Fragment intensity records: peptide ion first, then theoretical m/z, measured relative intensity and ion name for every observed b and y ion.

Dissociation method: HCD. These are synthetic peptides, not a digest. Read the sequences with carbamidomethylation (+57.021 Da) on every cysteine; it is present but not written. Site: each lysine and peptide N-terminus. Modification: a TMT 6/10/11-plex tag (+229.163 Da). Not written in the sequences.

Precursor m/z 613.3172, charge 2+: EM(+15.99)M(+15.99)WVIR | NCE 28
175.119 100 y1
288.203 7 y2
359.213 28 b1
387.271 5 y3
573.351 15 y4
653.284 11 b3
720.386 6 y5
839.363 12 b4
867.422 2 y6
938.431 14 b5
1051.515 5 b6

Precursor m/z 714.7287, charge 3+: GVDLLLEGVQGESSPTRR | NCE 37
166.114 1 y2 2+
175.119 41 y1
265.164 7 y4 2+
287.192 6 b1
308.680 6 y5 2+
331.220 1 y2
352.196 26 y6 2+
386.260 9 b2
416.717 1 y7 2+
445.228 10 y8 2+
501.287 54 b3
509.257 11 y9 2+
529.320 5 y4
558.791 6 y10 2+
587.302 45 y11 2+
614.371 62 b4
651.823 7 y12 2+
703.385 13 y6
708.365 10 y13 2+
727.455 100 b5
764.908 6 y14 2+
821.450 33 y15 2+
832.427 2 y7
840.539 37 b6
878.963 6 y16 2+
889.449 10 y8
928.497 3 y17 2+
969.582 24 b7
984.534 21 b17 2+
1017.507 10 y9
1026.603 39 b8
1125.672 11 b9
1173.597 4 y11
1302.640 3 y12
1439.794 4 b12

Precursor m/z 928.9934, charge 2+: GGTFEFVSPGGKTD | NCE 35
287.192 16 b1
344.213 13 b2
445.261 32 b3
592.329 27 b4
649.372 14 y4
706.393 14 y5
721.372 71 b5
803.446 100 y6
811.951 21 b12 2+
862.475 10 b13 2+
868.440 60 b6
890.478 63 y7
967.509 41 b7
989.547 14 y8
1054.541 33 b8
1136.615 14 y9
1208.615 3 b10
1265.636 10 b11
1412.726 3 y11

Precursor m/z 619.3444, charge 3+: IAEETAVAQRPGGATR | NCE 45
175.119 76 y1
276.167 5 y2
279.653 5 y6 2+
343.254 43 b1
347.204 3 y3
357.704 3 y7 2+
404.225 8 y4
414.291 39 b2
421.733 1 y8 2+
457.252 4 y9 2+
461.247 17 y5
506.786 2 y10 2+
543.334 62 b3
558.299 100 y6
592.828 9 y12 2+
649.867 2 b10 2+
657.350 7 y13 2+
672.377 63 b4
721.871 3 y14 2+
755.415 28 b13 2+
757.390 17 y15 2+
773.424 50 b5
842.459 3 y8
844.461 36 b6
913.496 2 y9
943.530 9 b7
1012.565 1 y10
1014.567 4 b8
1142.625 2 b9
1313.692 1 y13